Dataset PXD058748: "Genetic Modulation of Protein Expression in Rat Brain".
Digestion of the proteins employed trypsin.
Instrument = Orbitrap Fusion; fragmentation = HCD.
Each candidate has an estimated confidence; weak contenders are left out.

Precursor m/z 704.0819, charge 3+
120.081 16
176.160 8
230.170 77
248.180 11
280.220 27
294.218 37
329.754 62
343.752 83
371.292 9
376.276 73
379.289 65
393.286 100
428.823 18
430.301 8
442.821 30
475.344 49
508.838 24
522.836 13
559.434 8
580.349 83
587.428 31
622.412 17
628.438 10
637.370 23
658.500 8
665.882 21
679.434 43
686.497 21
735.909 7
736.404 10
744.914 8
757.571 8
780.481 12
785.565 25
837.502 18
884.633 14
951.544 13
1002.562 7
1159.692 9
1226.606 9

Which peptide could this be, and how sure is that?
[TMT6plex]-K[TMT6plex]VVVC[Carbamidomethyl]DNGTGFVK[TMT6plex]
Est. probability: 0.99
Alternatives: -

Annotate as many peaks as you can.
120.081 [Imm-F]; 230.170 [whole tag]; 294.218 [b1²⁺]; 343.752 [b2²⁺]; 376.276 [y1]; 393.286 [b3²⁺]; 442.821 [b4²⁺]; 475.344 [y2]; 522.836 [b5²⁺]; 559.434 [a1]; 580.349 [b6²⁺]; 587.428 [b1]; 622.412 [y3]; 637.370 [b7²⁺]; 658.500 [a2]; 665.882 [b8²⁺]; 679.434 [y4]; 686.497 [b2]; 735.909 [b10-H2O²⁺]; 736.404 [b10-NH3²⁺]; 744.914 [b10²⁺]; 757.571 [a3]; 780.481 [y5]; 785.565 [b3]; 837.502 [y6]; 884.633 [b4]; 951.544 [y7]; 1159.692 [b6]; 1226.606 [y9]